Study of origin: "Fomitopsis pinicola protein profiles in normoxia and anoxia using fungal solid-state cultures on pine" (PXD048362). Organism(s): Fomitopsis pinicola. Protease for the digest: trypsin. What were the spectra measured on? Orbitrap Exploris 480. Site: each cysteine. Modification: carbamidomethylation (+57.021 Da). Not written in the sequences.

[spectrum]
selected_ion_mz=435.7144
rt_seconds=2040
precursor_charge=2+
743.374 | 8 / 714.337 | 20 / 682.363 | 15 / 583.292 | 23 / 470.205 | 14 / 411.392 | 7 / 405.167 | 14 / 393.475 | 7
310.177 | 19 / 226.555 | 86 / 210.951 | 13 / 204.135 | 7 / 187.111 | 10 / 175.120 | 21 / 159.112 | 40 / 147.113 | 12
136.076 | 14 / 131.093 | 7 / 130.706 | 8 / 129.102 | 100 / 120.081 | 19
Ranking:
1. GVMLCYK (prob. 99%)
Modifications: only the fixed ones
Precursor error: +0.4 ppm
Explained intensity: 44%
Bonds covered: 5 of 6
Peak annotations:
147.113,y1
310.177,y2
470.205,y3
583.292,y4
714.337,y5
129.102,a2
136.076,immonium Y